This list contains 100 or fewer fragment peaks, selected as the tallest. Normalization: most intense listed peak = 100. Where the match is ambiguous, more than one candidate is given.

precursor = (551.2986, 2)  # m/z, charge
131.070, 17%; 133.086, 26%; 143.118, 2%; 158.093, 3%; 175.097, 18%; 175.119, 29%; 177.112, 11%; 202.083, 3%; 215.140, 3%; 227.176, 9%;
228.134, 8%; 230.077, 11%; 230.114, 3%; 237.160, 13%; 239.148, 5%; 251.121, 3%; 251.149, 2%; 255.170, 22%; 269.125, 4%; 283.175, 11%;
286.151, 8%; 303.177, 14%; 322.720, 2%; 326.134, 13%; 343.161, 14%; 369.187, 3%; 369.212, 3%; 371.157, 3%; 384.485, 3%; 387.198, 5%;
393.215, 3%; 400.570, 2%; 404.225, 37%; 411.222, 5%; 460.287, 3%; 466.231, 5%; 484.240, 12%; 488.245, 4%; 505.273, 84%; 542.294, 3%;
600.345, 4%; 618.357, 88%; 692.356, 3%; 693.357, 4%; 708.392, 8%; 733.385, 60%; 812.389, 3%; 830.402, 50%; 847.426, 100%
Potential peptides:
  (fo)-LINDLTTQR | probable
Mods: formylation on the N-terminus | Elemental formula: C46H80N14O17 | Error: +0.1 ppm | Intensity explained: 79% | Cleavages seen: 7 of 8 | Protein: Myosin-2 (Myh2, G3UW82) | Location: 1276-1284 | Neutral mass: 1100.583 Da | Stretches of unproven order: L1-I2
Ions assigned: 158.093 -> y1-NH3+, 175.119 -> y1+, 202.083 -> int ND-CO, 215.140 -> int LT, 227.176 -> a2+, 228.134 -> int IN, 230.077 -> int ND, 230.114 -> int TQ, 237.160 -> b2-H2O+, 255.170 -> b2+, 286.151 -> y2-NH3+, 303.177 -> y2+, 343.161 -> int IND, 369.212 -> b3+, 387.198 -> y3-NH3+, 404.225 -> y3+, 466.231 -> b4-H2O+, 484.240 -> b4+, 488.245 -> y4-NH3+, 505.273 -> y4+, 542.294 -> prec-H2O++, 600.345 -> y5-H2O+, 618.357 -> y5+, 733.385 -> y6+, 830.402 -> y7-NH3+, 847.426 -> y7+

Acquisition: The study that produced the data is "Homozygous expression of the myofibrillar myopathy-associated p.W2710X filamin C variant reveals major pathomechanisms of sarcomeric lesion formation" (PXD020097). The sample was obtained from Mus musculus. Sample details: material: soleus muscle fiber sarcoplasm, laser-microdissected; extract: tryptic digest. enzyme=trypsin. Run on Q Exactive.